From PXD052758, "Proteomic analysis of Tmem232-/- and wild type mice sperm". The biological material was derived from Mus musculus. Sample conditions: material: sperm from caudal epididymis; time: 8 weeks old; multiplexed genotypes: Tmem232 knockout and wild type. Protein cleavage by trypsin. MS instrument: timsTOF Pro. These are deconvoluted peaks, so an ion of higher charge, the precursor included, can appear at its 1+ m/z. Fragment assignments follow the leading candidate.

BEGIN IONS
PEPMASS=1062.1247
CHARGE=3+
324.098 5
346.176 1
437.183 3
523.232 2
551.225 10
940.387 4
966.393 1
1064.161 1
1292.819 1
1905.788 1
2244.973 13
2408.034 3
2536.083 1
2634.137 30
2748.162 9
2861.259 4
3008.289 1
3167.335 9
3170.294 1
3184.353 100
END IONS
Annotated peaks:
b2+: 324.10
b3+: 437.18
a4+: 523.23
b4+: 551.23
b7+: 940.39
y8+: 966.39
y16+: 1905.79
y19+: 2244.97
y20+: 2408.03
y22+: 2634.14
y23+: 2748.16
y24+: 2861.26
b24+: 3008.29
p+: 3184.35
Top candidate: YC[Carbamidomethyl]LNPEYPELSEPTHNHHPHNYYN[Deamidated]SA (uncertain, 45%) or YC[Carbamidomethyl]LNPEYPELSEPTHNHHPHN[Deamidated]YYNSA (uncertain, 40%)
The site of the modification is ambiguous.
Organism: Mus musculus | Neutral mass: 3183.352 Da